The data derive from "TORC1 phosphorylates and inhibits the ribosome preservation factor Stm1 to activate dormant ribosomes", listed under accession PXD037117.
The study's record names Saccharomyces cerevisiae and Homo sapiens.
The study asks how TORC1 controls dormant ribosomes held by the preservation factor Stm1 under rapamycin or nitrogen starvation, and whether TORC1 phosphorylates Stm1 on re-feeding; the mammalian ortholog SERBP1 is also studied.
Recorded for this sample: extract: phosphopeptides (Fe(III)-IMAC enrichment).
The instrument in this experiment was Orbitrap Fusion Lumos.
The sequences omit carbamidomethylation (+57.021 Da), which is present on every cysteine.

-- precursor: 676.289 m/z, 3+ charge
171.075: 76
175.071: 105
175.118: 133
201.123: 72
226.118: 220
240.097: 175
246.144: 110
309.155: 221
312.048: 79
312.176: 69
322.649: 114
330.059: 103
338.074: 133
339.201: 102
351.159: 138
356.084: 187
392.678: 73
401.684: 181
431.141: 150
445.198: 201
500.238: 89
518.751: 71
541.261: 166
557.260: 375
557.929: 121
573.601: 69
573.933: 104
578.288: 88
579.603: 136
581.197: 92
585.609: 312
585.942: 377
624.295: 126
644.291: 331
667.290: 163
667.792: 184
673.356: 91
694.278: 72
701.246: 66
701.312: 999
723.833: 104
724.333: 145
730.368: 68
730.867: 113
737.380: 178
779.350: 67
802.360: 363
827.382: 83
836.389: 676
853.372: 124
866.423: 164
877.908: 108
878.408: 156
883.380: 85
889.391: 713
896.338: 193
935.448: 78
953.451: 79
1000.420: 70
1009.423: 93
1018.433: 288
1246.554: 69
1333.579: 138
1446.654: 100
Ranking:
- SST(+79.97)PQISDIESTGSGGMHR [probable, 95%]
Calculated monoisotopic mass: 2025.8463 Da | Bonds covered: 15 of 18
Fragment annotation:
171.075: 76 ?
175.071: 105 b2
175.118: 133 y1
201.123: 72 internal IS
226.118: 220 internal PQ
240.097: 175 ?
246.144: 110 ?
309.155: 221 ?
312.048: 79 ?
312.176: 69 y2
322.649: 114 y6^2
330.059: 103 ?
338.074: 133 b3-18
339.201: 102 internal PQI
351.159: 138 y7^2
356.084: 187 b3
392.678: 73 y8-18^2
401.684: 181 y8^2
431.141: 150 ?
445.198: 201 y9^2
500.238: 89 y4
518.751: 71 ?
541.261: 166 internal PQISD
557.260: 375 y5
557.929: 121 y16^3
573.601: 69 ?
573.933: 104 ?
578.288: 88 ?
579.603: 136 ?
581.197: 92 b5
585.609: 312 ?
585.942: 377 ?
624.295: 126 ?
644.291: 331 y6
667.290: 163 y13^2
667.792: 184 y13^2 isotope
673.356: 91 ?
694.278: 72 b6
701.246: 66 ?
701.312: 999 y7
723.833: 104 y14^2
724.333: 145 y14^2 isotope
730.368: 68 ?
730.867: 113 ?
737.380: 178 ?
779.350: 67 y15-17^2
802.360: 363 y8
827.382: 83 y16-18^2
836.389: 676 y16^2
853.372: 124 ?
866.423: 164 ?
877.908: 108 ?
878.408: 156 ?
883.380: 85 ?
889.391: 713 y9
896.338: 193 b8
935.448: 78 ?
953.451: 79 ?
1000.420: 70 y10-18
1009.423: 93 b9
1018.433: 288 y10
1246.554: 69 y12
1333.579: 138 y13
1446.654: 100 y14